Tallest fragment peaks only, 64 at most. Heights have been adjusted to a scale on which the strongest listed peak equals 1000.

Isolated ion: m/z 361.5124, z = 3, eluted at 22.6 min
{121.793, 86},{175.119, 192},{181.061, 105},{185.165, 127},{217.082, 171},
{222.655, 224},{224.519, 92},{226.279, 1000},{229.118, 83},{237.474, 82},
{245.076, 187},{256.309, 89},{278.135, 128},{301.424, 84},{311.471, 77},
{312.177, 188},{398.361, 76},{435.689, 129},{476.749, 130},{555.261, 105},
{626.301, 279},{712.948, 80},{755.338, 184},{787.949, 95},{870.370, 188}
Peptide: VLDEANEHR
Assignment confidence: 0.99
Formula: C44H71N15O17
Monoisotopic mass: 1081.5152 Da
Precursor error: +0.1 ppm
Explained intensity: 36%
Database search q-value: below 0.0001
Measured neutral mass: 1081.515 Da
Order not fixed by the main ion series: V1-L2, N6-E7
Peak identities:
y1 +R: 175.12
y2 +H: 312.18
y4 +NE: 555.26
y4++: 278.14
y5 +A: 626.30
y6 +E: 755.34
y7 +D: 870.37
y7++: 435.69
a2: 185.17

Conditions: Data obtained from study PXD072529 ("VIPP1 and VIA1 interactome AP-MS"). Organisms in this study: Synechocystis sp. PCC 6803 and Chlamydomonas reinhardtii. Conditions of this sample: extract: co-immunoprecipitation eluate, in-gel trypsin digest. Digested with trypsin. The method of fragmentation was HCD.